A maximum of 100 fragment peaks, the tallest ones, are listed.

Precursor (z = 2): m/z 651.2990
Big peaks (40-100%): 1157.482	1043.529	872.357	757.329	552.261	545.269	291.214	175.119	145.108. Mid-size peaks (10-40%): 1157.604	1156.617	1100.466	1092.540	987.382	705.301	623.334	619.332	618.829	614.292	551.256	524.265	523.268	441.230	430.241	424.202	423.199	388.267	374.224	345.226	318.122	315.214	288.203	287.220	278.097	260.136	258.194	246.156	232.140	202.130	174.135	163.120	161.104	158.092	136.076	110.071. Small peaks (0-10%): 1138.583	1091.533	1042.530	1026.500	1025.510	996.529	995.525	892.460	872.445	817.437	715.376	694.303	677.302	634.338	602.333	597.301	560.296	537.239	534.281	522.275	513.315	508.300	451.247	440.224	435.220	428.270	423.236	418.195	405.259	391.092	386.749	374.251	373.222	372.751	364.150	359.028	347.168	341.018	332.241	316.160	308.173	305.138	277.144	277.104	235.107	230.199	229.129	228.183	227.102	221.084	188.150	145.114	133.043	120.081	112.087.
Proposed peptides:
- [+144.1021]-GIDDC[+57.0215]YTSAR, very strong
Error: -0.4 ppm
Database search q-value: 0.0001
Neutral mass: 1300.583 Da
Annotation:
ion	m/z
imm(R-17)	112.087
imm(C(cam))	133.043
imm(Y)	136.076
cleaved tag	145.108
y1-17	158.092
a1	174.135
y1	175.119
b1	202.130
y2-17	229.129
y2	246.156
a2	287.220
b2	315.214
y3-17	316.160
DDC[+57.0215] internal	391.092
b3	430.241
b4	545.269
y5	597.301
a5	677.302
b5	705.301
y6	757.329
y7	872.357
y8	987.382
y9	1100.466

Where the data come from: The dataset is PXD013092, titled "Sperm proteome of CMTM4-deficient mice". Species sampled: Mus musculus. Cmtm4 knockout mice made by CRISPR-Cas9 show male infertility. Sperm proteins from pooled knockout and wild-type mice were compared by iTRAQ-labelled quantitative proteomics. Sample conditions: material: sperm; itraq mix: Cmtm4 knockout and wild type. Proteins were cut into peptides with trypsin. The spectra were recorded on Q Exactive.